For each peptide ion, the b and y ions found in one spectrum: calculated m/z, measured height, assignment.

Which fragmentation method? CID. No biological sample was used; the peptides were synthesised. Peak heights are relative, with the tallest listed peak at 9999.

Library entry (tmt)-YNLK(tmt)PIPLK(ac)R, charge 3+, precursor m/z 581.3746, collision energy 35
175.119|600 y1 / 229.658|100 y3++ / 345.224|200 y2 / 393.234|900 b1 / 489.313|9999 b4++ /
507.276|1000 b2 / 537.839|1899 b5++ / 555.361|2600 y4 / 561.882|1000 y7++ / 594.381|3999 b6++ /
618.424|1000 y8++ / 620.361|800 b3 / 642.908|300 b7++ / 668.445|300 y5 / 675.445|2300 y9++ /
699.450|2700 b8++ / 765.498|5898 y6 / 784.502|3899 b9++ / 977.618|400 b4 / 1187.755|300 b6

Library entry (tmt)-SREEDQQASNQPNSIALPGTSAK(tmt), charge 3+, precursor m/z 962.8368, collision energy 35
692.904|1186 y12++ / 789.467|847 y6 / 892.989|1017 y16++ / 902.551|1186 y7 / 974.474|2881 b6 /
992.980|6440 b16++ / 1049.522|9999 b17++ / 1086.672|508 y9 / 1098.048|339 b18++ / 1102.533|508 b7 /
1173.570|1017 b8 / 1177.083|339 b20++ / 1260.602|170 b9 / 1287.747|170 y11 / 1374.645|508 b10 /
1384.800|1694 y12 / 1502.703|1526 b11

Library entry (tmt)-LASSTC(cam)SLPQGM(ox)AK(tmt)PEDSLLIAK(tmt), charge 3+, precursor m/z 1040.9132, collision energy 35
343.254|1053 b1 / 376.276|1578 y1 / 414.291|526 b2 / 447.313|1578 y2 / 501.323|526 b3 /
560.397|1578 y3 / 588.355|526 b4 / 673.481|1053 y4 / 786.565|1578 y5 / 822.011|1578 y11++ /
849.434|1053 b6 / 873.597|7367 y6 / 895.529|526 y12++ / 924.039|1578 y13++ / 936.466|2632 b7 /
954.010|9999 b14++ / 988.069|5263 y14++ / 988.624|3156 y7 / 1002.537|1053 b15++ / 1049.550|3684 b8 /
1067.058|1053 b16++ / 1093.137|4211 y16++ / 1124.571|3684 b17++ / 1136.653|1053 y17++ / 1214.719|7367 y9 /
1216.668|1578 y18++ / 1224.629|1053 b19++ / 1274.661|1053 b10 / 1281.171|2106 b20++ / 1337.713|2106 b21++ /
1354.224|1053 y21++ / 1389.743|2106 y22++ / 1549.755|526 b13 / 1571.977|526 y10

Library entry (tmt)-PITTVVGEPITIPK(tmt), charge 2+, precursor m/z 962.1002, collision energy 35
376.276|600 y1 / 440.307|800 b2 / 473.328|9999 y2 / 541.355|800 b3 / 542.334|100 y8++ /
586.413|800 y3 / 641.403|100 y10++ / 642.402|1700 b4 / 687.460|1100 y4 / 741.471|3701 b5 /
742.450|900 y12++ / 800.544|100 y5 / 840.539|4599 b6 / 897.561|6401 b7 / 1026.640|9101 y7 /
1083.661|2600 y8 / 1123.656|300 b9 / 1182.729|1999 y9 / 1236.740|1100 b10 / 1281.798|500 y10 /
1337.788|900 b11 / 1382.846|400 y11 / 1450.872|1300 b12 / 1483.893|400 y12

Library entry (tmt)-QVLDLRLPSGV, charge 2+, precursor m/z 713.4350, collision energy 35
358.229|700 b1 / 359.193|400 y4 / 457.297|500 b2 / 472.277|200 y5 / 477.800|700 b6++ /
534.342|300 b7++ / 570.381|400 b3 / 626.385|100 b9++ / 628.378|200 y6 / 654.896|400 b10++ /
685.408|9701 b4 / 741.462|9999 y7 / 798.492|200 b5 / 856.489|300 y8 / 954.593|100 b6 /
969.573|400 y9 / 1067.677|100 b7 / 1068.641|700 y10

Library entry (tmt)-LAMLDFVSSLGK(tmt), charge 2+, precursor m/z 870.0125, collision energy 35
343.254|1899 b1 / 376.276|900 y1 / 414.291|2700 b2 / 433.297|2600 y2 / 545.332|3701 b3 /
546.381|1800 y3 / 633.413|1899 y4 / 658.416|2300 b4 / 720.445|5898 y5 / 773.443|9999 b5 /
819.514|2600 y6 / 920.511|3100 b6 / 966.582|7997 y7 / 1019.580|3701 b7 / 1081.609|3701 y8 /
1106.612|1200 b8 / 1193.644|600 b9 / 1194.693|2800 y9 / 1306.728|400 b10 / 1325.734|1999 y10 /
1363.749|600 b11 / 1396.771|2700 y11

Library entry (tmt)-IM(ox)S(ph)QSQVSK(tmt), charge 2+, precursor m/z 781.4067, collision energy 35
343.254|3899 b1 / 376.276|4699 y1 / 463.308|8598 y2 / 490.290|2500 b2 / 562.376|5200 y3 /
610.283|400 y8++ / 657.288|200 b3 / 690.435|3100 y4 / 785.347|400 b4 / 872.379|600 b5 /
905.525|9999 y6 / 1000.437|1999 b6 / 1072.524|1899 y7 / 1099.506|3501 b7 / 1186.538|400 b8 /
1219.559|1000 y8